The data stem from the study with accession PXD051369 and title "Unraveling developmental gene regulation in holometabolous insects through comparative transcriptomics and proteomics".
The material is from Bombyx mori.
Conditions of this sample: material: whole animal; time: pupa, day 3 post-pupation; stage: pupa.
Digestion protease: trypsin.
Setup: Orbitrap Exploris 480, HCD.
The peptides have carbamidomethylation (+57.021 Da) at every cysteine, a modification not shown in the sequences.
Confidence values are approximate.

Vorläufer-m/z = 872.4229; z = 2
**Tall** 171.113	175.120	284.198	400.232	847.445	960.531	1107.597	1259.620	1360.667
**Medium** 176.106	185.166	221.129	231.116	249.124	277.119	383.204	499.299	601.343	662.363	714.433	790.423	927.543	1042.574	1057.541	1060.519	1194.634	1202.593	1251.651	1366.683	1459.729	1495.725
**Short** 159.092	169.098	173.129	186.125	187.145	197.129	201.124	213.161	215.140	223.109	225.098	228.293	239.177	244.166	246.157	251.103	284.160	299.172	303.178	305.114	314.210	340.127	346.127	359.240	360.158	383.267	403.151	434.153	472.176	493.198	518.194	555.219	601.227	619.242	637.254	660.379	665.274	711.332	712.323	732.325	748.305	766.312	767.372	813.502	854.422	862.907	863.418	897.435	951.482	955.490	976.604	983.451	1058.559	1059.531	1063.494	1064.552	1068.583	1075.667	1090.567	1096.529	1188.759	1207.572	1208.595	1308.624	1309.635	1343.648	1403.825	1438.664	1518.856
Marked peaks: IG internal = 171.11, y1 = 175.12, VP internal = 197.13, a2 = 221.13, b2-H2O = 231.12, y2 = 246.16, b2 = 249.12, IGQ internal = 299.17, y3 = 303.18, TED internal = 346.13, b3-H2O = 360.16, y4-NH3 = 383.20, y4 = 400.23, b4 = 493.20, y5 = 499.30, b6-H2O = 619.24, b6 = 637.25, y6 = 662.36, b7-H2O = 766.31, y7 = 790.42, y8 = 847.45, p-H2O++ = 863.42, y9 = 960.53, y10-NH3 = 1090.57, y10 = 1107.60, y11 = 1194.63, y12 = 1251.65, y13 = 1366.68, y14 = 1495.73
Sequence: FTEDGSFIGQYVPGAR (99%)
Calculated monoisotopic mass: 1742.8264 Da | Precursor mass error: +2.8 ppm | Matched intensity: 50% | Bonds covered: 14 of 15 | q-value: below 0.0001 | Residues the ladder does not order: F1-T2